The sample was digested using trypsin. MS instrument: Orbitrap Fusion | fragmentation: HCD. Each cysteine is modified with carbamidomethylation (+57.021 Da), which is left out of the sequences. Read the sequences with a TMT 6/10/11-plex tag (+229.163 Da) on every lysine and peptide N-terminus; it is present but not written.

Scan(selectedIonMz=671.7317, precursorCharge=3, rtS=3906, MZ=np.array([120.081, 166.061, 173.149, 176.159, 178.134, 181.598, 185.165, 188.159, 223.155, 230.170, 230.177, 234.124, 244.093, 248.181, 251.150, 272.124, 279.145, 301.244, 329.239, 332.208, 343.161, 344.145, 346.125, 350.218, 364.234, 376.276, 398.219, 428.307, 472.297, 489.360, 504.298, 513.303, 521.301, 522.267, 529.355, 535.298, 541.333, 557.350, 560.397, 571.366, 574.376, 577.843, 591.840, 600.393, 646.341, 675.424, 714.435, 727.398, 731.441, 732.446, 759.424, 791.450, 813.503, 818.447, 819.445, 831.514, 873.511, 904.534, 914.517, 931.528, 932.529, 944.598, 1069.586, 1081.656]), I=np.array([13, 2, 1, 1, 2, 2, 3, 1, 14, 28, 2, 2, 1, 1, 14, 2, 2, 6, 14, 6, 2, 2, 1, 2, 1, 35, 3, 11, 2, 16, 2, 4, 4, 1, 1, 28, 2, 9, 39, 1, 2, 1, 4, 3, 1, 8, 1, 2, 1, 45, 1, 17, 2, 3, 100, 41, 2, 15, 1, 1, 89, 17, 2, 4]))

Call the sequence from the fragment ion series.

Precursor (3+) at m/z 671.7317: neutral mass 2012.173 Da.

The y series goes from the C-terminus, and its starting value is water plus a proton (19.018):
y1 376.276: +357.258 = K(+229.16)
y2 489.360: +113.084 = L/I
y3 560.397: +71.037 = A
y4 675.424: +115.027 = D
y5 732.446: +57.022 = G
y6 831.514: +99.068 = V
y7 944.598: +113.084 = L/I
y8 1081.656: +137.058 = H
Going from the last y ion to the whole peptide (MH+): 931.52 = an open gap

b series, read from the N-terminus, starting from a proton (1.007):
b1 329.239: +328.232 = V with the terminal +229.16
b2 428.307: +99.068 = V
b3 557.350: +129.043 = E
b5 819.445: +262.095 = a gap consistent with D + F, or M + M
b6 932.529: +113.084 = L/I
b7 1069.586: +137.057 = H

So far the sequence reads VVE[262.095 Da]LHLVGDALK, with masses in place of the unread parts. I and L are not distinguished.

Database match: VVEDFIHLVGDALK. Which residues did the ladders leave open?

262.095 = DF (calculated 262.095)
Peptide mass: 2012.171 Da (calculated).

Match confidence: 99%
Marked peaks:
* 376.276 = y1 +K
* 489.360 = y2 +L
* 560.397 = y3 +A
* 675.424 = y4 +D
* 732.446 = y5 +G
* 831.514 = y6 +V
* 944.598 = y7 +L
* 1081.656 = y8 +H
* 541.333 = y8²⁺
* 329.239 = b1 +V
* 428.307 = b2 +V
* 557.350 = b3 +E
* 819.445 = b5 +DF
* 932.529 = b6 +I
* 1069.586 = b7 +H
* 535.298 = b7²⁺
* 591.840 = b8²⁺ +L
* 727.398 = b11²⁺ +VGD
* 714.435 = y5-H2O
* 813.503 = y6-H2O
* 914.517 = b6-H2O
* 301.244 = a1
* 529.355 = a3
* 791.450 = a5
* 904.534 = a6
* 223.155 = IH-CO internal
* 244.093 = GDA internal
* 251.150 = IH internal
* 272.124 = VGD internal
* 343.161 = VGDA internal
* 344.145 = VED internal
* 350.218 = HLV internal
* 364.234 = IHL internal
* 398.219 = FIH internal
* 120.081 = F immonium
* 230.170 = cleaved tag